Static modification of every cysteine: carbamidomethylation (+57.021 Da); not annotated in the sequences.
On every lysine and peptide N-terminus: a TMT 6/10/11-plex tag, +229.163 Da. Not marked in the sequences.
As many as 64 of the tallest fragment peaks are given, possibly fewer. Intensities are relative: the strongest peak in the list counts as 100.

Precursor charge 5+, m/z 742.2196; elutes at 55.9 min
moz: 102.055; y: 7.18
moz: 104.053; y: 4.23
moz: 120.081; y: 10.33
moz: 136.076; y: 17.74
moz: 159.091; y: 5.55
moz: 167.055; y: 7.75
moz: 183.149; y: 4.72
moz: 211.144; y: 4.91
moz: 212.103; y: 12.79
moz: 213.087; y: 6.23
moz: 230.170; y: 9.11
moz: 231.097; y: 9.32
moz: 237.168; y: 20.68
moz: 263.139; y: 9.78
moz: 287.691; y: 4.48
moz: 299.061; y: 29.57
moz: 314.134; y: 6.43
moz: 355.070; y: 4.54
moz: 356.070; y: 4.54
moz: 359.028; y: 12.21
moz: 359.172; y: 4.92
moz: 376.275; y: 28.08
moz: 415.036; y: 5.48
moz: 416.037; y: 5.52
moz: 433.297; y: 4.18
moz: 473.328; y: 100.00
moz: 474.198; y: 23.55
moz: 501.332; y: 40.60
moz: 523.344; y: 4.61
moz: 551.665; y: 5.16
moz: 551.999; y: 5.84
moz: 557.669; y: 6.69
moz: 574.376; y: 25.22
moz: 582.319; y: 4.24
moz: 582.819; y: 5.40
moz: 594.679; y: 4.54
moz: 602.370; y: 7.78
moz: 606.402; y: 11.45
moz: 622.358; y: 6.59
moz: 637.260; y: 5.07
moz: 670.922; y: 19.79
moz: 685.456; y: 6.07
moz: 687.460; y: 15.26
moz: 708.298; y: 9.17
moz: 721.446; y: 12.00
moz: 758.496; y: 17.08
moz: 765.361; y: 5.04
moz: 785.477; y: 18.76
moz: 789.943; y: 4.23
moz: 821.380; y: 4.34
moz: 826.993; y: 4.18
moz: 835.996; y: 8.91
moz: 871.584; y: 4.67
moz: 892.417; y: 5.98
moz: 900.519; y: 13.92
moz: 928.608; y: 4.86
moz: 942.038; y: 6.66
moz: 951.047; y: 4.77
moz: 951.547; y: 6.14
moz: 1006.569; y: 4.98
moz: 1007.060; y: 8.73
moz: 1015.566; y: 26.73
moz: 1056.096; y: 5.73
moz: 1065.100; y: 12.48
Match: ALVMKPIETQTETEVPNFDYAIALTPK
Confidence: 0.99
Mods: only the fixed ones
Formula: C161[13C]12H279N34[15N]3O49S
Calculated monoisotopic mass: 3706.0512 Da
Mass error: +2.8 ppm
Explained intensity: 76%
Bonds covered: 16 of 26
Source protein: Pyruvate:ferredoxin oxidoreductase (nifJ, A0ABX6NC80)
Protein's organism: Oceanidesulfovibrio marinus
Measured neutral mass: 3706.062 Da
Residues whose order the peaks leave open: A1-K5, P6-I7, P16-A21
Assigned peaks:
moz: 102.055; y: 7.18; annotation: imm E
moz: 104.053; y: 4.23; annotation: imm M
moz: 120.081; y: 10.33; annotation: imm F
moz: 136.076; y: 17.74; annotation: imm Y
moz: 159.091; y: 5.55; annotation: unknown
moz: 167.055; y: 7.75; annotation: unknown
moz: 183.149; y: 4.72; annotation: int. PI-CO
moz: 211.144; y: 4.91; annotation: int. PI
moz: 212.103; y: 12.79; annotation: int. PN
moz: 213.087; y: 6.23; annotation: int. ET-H2O
moz: 230.170; y: 9.11; annotation: cleaved tag
moz: 231.097; y: 9.32; annotation: int. ET
moz: 237.168; y: 20.68; annotation: y2 2+
moz: 263.139; y: 9.78; annotation: unknown
moz: 287.691; y: 4.48; annotation: y3 2+
moz: 299.061; y: 29.57; annotation: unknown
moz: 314.134; y: 6.43; annotation: unknown
moz: 355.070; y: 4.54; annotation: unknown
moz: 356.070; y: 4.54; annotation: unknown
moz: 359.028; y: 12.21; annotation: unknown
moz: 359.172; y: 4.92; annotation: int. PNF
moz: 376.275; y: 28.08; annotation: y1
moz: 415.036; y: 5.48; annotation: unknown
moz: 416.037; y: 5.52; annotation: unknown
moz: 433.297; y: 4.18; annotation: unknown
moz: 473.328; y: 100.00; annotation: y2
moz: 474.198; y: 23.55; annotation: int. PNFD
moz: 501.332; y: 40.60; annotation: b5 2+
moz: 523.344; y: 4.61; annotation: unknown
moz: 551.665; y: 5.16; annotation: unknown
moz: 551.999; y: 5.84; annotation: unknown
moz: 557.669; y: 6.69; annotation: unknown
moz: 574.376; y: 25.22; annotation: y3
moz: 582.319; y: 4.24; annotation: unknown
moz: 582.819; y: 5.40; annotation: unknown
moz: 594.679; y: 4.54; annotation: unknown
moz: 602.370; y: 7.78; annotation: unknown
moz: 606.402; y: 11.45; annotation: b7 2+
moz: 622.358; y: 6.59; annotation: unknown
moz: 637.260; y: 5.07; annotation: int. PNFDY
moz: 670.922; y: 19.79; annotation: b8 2+
moz: 685.456; y: 6.07; annotation: unknown
moz: 687.460; y: 15.26; annotation: y4
moz: 708.298; y: 9.17; annotation: int. PNFDYA
moz: 721.446; y: 12.00; annotation: b9 2+
moz: 758.496; y: 17.08; annotation: y5
moz: 765.361; y: 5.04; annotation: unknown
moz: 785.477; y: 18.76; annotation: b10 2+
moz: 789.943; y: 4.23; annotation: y12 2+
moz: 821.380; y: 4.34; annotation: unknown
moz: 826.993; y: 4.18; annotation: b11-H2O 2+
moz: 835.996; y: 8.91; annotation: b11 2+
moz: 871.584; y: 4.67; annotation: y6
moz: 892.417; y: 5.98; annotation: unknown
moz: 900.519; y: 13.92; annotation: b12 2+
moz: 928.608; y: 4.86; annotation: unknown
moz: 942.038; y: 6.66; annotation: b13-H2O 2+
moz: 951.047; y: 4.77; annotation: b13 2+
moz: 951.547; y: 6.14; annotation: b13 2+ iso1
moz: 1006.569; y: 4.98; annotation: unknown
moz: 1007.060; y: 8.73; annotation: b14-NH3 2+
moz: 1015.566; y: 26.73; annotation: b14 2+
moz: 1056.096; y: 5.73; annotation: b15-H2O 2+
moz: 1065.100; y: 12.48; annotation: b15 2+

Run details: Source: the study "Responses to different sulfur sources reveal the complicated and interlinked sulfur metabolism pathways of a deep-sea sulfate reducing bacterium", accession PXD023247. Sample species: Oceanidesulfovibrio marinus. Conditions of this sample: run type: fraction series; strain: CS1; material: cells. The protease used was trypsin. Acquisition: HCD on Q Exactive Plus.